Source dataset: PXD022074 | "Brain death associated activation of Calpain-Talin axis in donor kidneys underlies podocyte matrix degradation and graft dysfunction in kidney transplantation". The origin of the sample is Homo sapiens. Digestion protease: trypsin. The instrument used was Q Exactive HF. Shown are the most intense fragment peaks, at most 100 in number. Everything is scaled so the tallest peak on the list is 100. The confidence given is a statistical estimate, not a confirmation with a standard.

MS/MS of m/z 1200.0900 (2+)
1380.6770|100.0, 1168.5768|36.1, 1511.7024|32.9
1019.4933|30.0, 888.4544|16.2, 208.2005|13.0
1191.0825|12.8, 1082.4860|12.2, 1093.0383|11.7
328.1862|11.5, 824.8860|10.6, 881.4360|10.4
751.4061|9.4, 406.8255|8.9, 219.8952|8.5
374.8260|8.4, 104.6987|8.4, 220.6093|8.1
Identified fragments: 1168.5768 is y10; 1380.6770 is y12; 1511.7024 is y13; 824.8860 is y14²⁺; 881.4360 is y15²⁺; 1093.0383 is y18²⁺; 328.1862 is b3; 751.4061 is b6; 888.4544 is b7; 1019.4933 is b8; 1191.0825 is precursor-H2O²⁺
Peptide: VDLFYLHMPDHSTPVEETLR
P(correct): 0.90
Could also be: nothing close
Chemical formula: C108H163N27O33S
Calculated monoisotopic mass: 2398.1627 Da
Matched intensity: 81%
Cleavages seen: 7 of 19
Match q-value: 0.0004
Source protein: Aldo-keto reductase family 7 member A3 (AKR7A3, O95154)
Location: 107-126
Species: Homo sapiens
Observed mass: 2398.165 Da
Residues whose order the peaks leave open: V1-D2, F4-Y5, P9-D10, H11-R20